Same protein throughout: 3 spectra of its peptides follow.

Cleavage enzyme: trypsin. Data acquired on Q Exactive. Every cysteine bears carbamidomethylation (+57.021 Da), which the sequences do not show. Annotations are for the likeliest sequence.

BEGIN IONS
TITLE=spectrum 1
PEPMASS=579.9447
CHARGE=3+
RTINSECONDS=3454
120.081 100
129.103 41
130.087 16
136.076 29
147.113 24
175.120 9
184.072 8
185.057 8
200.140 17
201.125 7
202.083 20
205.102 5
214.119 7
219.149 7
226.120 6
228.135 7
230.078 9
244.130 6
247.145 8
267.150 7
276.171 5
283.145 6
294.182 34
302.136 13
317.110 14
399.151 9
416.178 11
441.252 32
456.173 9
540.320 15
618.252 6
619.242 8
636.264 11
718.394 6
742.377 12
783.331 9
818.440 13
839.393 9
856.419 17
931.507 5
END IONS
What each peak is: 147.11 y1 +K, 294.18 y2 +F, 441.25 y3 +F, 540.32 y4 +V, 742.38 y6 +SD, 856.42 y7 +N, 230.08 b2 +ND, 636.26 b5 +DKY, 783.33 b6 +F, 129.10 y1-H2O, 130.09 y1-NH3, 276.17 y2-H2O, 839.39 y7-NH3, 456.17 b4-NH3, 618.25 b5-H2O, 619.24 b5-NH3, 202.08 a2, 317.11 a3, 214.12 internal-VN, 219.15 internal-FV-CO, 244.13 internal-DK, 247.15 internal-FV, 302.14 internal-SDV, 416.18 internal-VNSD, 120.08 imm F, 136.08 imm Y
Top candidate: NDDKYFVNSDVFFK
Assignment confidence: almost certain

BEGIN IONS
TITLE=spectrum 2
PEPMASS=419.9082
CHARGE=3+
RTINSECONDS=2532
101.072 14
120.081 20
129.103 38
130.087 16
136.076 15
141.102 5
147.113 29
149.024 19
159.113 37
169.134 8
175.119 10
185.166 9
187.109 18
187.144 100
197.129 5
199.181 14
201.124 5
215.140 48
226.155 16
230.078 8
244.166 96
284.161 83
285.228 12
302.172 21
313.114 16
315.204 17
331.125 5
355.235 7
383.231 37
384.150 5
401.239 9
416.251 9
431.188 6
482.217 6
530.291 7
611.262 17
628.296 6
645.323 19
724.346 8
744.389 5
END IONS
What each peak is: 147.11 y1 +K, 244.17 y2 +P, 315.20 y3 +A, 416.25 y4 +T, 530.29 y5 +N, 645.32 y6 +D, 744.39 y7 +V, 215.14 b2 +TL, 302.17 b3 +S, 401.24 b4 +V, 129.10 y1-H2O, 130.09 y1-NH3, 226.16 y2-H2O, 628.30 y6-NH3, 197.13 b2-H2O, 284.16 b3-H2O, 383.23 b4-H2O, 187.14 a2, 159.11 internal-SV-CO, 187.11 internal-SV, 201.12 internal-LS, 230.08 internal-DN, 313.11 internal-DNT-H2O, 331.13 internal-DNT
Top candidate: TLSVIVDNTAPK
Assignment confidence: almost certain

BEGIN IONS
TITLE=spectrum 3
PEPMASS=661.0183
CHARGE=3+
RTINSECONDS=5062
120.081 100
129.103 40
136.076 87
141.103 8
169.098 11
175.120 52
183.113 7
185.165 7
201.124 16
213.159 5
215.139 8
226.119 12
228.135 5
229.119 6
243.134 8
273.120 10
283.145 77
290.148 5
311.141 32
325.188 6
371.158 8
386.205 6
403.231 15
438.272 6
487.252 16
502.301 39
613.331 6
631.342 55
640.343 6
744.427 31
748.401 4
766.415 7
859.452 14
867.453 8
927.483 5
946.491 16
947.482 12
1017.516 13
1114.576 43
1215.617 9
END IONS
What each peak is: 175.12 y1 +R, 290.15 y2 +D, 403.23 y3 +I, 502.30 y4 +V, 631.34 y5 +E, 744.43 y6 +I, 859.45 y7 +D, 946.49 y8 +S, 1017.52 y9 +A, 1114.58 y10 +P, 1215.62 y11 +T, 311.14 b2 +FY, 766.42 b6, 867.45 b7 +T, 273.12 y2-NH3, 386.21 y3-NH3, 613.33 y5-H2O, 748.40 b6-H2O, 947.48 b8-NH3, 283.15 a2, 141.10 internal-PA-CO, 169.10 internal-PA, 185.17 internal-VI-CO, 201.12 internal-DI-CO, 213.16 internal-VI, 215.14 internal-IT, 229.12 internal-DI, 243.13 internal-IE, 371.16 internal-PASD, 120.08 imm F, 136.08 imm Y
Top candidate: FYVDKITPASDIEVIDR
Assignment confidence: almost certain

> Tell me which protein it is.
Cadherin domain-containing protein (HMPREF9195_00103, A0AA87THL0, Treponema medium).

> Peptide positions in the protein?
NDDKYFVNSDVFFK (38-51), TLSVIVDNTAPK (106-117), FYVDKITPASDIEVIDR (315-331).

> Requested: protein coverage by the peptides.
43 of 346 residues, which is 12%.